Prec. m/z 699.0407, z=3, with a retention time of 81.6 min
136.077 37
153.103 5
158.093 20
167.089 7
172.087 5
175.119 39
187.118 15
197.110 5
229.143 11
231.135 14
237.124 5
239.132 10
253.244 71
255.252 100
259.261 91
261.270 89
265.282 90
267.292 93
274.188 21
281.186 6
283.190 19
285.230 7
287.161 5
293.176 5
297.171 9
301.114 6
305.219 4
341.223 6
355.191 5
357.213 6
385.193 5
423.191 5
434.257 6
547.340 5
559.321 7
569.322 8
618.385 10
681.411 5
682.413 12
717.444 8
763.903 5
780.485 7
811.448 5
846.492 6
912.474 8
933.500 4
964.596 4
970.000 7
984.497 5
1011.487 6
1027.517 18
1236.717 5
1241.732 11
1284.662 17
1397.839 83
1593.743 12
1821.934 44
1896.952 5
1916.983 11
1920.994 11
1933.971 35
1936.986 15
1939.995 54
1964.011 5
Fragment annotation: 136.08 = imm(Y); 158.09 = y_1-NH3; 175.12 = y_1; 274.19 = y_2; 559.32 = y_5; 569.32 = b_2; 682.41 = b_3; 763.90 = y_13 2+; 811.45 = b_4; 1027.52 = y_9; 1284.66 = y_11; 1821.93 = b_13; 1920.99 = b_14
Candidate peptides:
1. [TMTpro]-YTLETRPNQEGIDVR: very high, 99%
PTMs: a TMTpro tag on the N-terminus; Molecular formula: C84[13C]7H148N24[15N]2O30; Precursor mass error: -1.3 ppm; Backbone bonds with an ion: 7 of 14; Order not fixed by the main ion series: Y1-T2, T5-R6, P7-E10, G11-D13
Looks chimeric with: [TMTpro]-ELAVETK[TMTpro], charge 2, m/z 699.43; its peaks: 547.34 = b_2; 681.41 = y_3; 717.44 = b_4; 846.49 = b_5; 964.60 = y_6

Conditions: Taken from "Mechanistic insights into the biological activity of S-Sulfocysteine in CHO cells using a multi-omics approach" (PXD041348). In terms of species, the sample is from Cricetulus griseus. Conditions of this sample: run type: fraction series; strain: CHO-K1 GS; material: cells; extract: tryptic peptides, high pH reversed-phase fraction; fraction: fraction 2. Digest: trypsin. The peptides were measured on timsTOF Pro.